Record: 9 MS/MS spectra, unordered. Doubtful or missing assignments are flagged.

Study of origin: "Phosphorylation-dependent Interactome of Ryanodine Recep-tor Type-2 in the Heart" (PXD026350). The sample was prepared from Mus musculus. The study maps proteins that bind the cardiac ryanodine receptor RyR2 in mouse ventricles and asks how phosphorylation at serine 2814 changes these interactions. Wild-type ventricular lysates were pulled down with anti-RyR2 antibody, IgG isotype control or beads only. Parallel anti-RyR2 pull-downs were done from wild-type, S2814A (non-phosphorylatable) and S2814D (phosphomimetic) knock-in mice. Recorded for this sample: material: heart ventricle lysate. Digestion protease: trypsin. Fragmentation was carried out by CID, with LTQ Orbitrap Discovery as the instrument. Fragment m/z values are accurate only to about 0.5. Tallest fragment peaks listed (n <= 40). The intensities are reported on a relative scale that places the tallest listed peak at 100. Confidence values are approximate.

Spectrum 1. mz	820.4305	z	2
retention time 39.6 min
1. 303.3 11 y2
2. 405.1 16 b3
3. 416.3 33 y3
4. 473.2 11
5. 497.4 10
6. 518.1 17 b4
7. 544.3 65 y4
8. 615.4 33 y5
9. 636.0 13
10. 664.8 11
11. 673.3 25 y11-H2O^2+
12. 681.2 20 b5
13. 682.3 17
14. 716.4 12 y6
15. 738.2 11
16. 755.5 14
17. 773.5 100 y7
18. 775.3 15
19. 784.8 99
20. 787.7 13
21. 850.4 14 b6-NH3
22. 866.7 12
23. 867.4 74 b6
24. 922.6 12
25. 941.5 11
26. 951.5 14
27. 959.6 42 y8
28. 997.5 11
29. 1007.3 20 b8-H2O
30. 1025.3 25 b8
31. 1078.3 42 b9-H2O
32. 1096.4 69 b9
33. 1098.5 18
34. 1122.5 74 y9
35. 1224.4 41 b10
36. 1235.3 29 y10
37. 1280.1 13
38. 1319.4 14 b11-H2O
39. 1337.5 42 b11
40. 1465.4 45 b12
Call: IYQIYE(+57.02)GTAQIQR, fairly high, 90%

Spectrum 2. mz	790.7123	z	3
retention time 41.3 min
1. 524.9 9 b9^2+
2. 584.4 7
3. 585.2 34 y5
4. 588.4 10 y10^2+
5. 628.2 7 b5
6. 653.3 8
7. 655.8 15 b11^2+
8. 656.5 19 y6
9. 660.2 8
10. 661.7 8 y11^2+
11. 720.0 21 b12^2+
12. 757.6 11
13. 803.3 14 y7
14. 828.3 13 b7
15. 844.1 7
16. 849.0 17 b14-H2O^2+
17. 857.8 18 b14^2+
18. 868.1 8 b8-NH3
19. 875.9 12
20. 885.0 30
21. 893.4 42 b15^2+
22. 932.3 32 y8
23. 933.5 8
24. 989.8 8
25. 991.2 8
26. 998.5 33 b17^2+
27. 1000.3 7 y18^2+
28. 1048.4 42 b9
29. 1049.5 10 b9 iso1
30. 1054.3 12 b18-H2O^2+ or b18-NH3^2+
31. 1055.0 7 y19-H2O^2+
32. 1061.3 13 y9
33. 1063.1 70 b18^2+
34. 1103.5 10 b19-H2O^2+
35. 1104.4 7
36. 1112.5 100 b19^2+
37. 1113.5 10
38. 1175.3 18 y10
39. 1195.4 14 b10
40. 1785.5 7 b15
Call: (+57.02)-WKAANEAGYFNEEM(+15.99)APIEVK, medium, 65%

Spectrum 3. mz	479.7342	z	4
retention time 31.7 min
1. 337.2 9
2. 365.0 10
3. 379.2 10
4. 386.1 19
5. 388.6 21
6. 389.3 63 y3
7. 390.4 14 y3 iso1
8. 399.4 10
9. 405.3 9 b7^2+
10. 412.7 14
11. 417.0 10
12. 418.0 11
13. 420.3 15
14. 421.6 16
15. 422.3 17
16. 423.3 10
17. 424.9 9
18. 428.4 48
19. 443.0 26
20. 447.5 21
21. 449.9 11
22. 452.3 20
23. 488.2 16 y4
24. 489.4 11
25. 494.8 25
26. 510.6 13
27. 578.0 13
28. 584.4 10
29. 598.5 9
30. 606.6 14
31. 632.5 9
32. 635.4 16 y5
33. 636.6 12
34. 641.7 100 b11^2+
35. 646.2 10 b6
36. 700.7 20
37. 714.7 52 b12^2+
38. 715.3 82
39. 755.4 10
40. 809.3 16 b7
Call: HAHGDQYKATD(+57.02)FVVDR, very low, 20%; HAHGDQYK(+57.02)ATDFVVDR, very low, 10%

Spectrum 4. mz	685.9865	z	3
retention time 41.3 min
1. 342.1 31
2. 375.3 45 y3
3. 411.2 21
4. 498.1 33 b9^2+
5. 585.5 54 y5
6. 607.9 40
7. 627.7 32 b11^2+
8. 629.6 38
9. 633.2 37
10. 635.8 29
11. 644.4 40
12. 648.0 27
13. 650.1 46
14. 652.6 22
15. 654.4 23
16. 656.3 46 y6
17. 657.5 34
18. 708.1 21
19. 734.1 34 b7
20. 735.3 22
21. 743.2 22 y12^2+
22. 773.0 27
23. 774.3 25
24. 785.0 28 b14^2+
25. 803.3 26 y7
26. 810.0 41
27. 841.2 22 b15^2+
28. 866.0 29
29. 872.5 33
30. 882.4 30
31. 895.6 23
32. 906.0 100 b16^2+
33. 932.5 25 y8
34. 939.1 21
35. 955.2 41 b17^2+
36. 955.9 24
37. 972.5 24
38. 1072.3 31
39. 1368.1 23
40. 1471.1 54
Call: (+57.02)-AANEAGYFNEEM(+15.99)APIEVK, very low, 20%; AANE(+57.02)AGYFNEEM(+15.99)APIEVK, very low, 10%

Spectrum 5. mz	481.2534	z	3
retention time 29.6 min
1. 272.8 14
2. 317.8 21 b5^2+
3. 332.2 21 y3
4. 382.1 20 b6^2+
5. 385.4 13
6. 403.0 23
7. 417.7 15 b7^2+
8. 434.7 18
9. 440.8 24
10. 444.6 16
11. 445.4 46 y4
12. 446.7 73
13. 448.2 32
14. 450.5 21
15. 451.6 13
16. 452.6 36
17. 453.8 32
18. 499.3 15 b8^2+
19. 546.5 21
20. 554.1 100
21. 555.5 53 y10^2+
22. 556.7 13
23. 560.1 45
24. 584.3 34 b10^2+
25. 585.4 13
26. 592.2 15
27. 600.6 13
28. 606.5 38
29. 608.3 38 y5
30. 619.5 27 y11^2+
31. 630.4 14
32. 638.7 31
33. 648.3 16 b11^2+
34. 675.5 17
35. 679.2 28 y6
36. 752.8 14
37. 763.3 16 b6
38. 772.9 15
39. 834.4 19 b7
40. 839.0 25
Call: (+57.02)-M(+15.99)KETAEAYLGKK, medium, 70%

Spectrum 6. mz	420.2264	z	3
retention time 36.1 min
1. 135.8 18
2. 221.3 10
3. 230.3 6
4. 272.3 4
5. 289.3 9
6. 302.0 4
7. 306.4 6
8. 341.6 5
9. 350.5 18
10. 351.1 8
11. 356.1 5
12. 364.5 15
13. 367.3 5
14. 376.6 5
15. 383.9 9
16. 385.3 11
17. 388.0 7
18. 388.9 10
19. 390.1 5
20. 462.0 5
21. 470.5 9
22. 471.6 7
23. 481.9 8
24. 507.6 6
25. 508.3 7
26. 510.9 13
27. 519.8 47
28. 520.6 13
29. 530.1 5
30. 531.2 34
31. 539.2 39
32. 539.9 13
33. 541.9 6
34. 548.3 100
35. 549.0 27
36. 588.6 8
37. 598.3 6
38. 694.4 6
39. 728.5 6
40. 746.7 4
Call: not identified

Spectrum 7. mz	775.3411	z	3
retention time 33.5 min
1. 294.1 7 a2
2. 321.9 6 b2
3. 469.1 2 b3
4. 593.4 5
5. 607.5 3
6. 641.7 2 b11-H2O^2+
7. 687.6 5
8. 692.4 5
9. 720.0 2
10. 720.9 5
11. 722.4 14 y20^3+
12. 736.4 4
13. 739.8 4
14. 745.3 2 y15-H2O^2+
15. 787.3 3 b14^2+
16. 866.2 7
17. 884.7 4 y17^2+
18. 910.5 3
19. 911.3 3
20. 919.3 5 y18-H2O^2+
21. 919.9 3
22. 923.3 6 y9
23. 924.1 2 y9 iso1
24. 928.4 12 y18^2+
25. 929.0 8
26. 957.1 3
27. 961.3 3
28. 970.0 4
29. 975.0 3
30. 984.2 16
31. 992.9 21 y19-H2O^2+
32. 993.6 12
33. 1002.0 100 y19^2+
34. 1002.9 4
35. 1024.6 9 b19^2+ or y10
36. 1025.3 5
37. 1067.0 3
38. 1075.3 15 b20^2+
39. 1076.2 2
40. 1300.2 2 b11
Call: (+57.02)-TYFSC(+57.02)TSAHTSTGDGTAM(+15.99)VTR, medium, 65%

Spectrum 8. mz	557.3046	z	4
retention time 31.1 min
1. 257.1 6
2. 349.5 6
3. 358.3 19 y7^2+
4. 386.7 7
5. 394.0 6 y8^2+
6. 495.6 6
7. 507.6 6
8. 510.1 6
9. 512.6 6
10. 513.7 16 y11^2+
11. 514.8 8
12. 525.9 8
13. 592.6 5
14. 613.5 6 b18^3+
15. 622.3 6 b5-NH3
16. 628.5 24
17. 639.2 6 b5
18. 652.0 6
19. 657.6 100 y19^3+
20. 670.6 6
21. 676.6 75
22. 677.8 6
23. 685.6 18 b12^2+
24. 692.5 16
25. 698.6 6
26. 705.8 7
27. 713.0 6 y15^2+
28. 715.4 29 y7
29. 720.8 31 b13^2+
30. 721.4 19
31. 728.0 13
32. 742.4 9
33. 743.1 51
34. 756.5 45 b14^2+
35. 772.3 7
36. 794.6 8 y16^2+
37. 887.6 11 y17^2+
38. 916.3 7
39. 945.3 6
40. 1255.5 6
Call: (+57.02)-AKPVWYAGRDPAAAPATGNKK, medium, 65%; AK(+57.02)PVWYAGRDPAAAPATGNKK, very low, 5%

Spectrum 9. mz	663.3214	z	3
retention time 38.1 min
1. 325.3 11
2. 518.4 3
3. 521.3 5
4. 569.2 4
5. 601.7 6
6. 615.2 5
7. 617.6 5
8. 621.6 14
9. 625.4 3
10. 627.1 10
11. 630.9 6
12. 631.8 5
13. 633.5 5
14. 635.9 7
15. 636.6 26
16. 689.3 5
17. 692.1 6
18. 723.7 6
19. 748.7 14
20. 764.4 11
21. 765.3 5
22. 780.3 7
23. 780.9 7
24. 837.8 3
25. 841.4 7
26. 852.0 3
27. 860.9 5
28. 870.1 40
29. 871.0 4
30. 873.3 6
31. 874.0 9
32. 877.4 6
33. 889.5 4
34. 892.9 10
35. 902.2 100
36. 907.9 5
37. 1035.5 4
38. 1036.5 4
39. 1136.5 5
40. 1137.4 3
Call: none found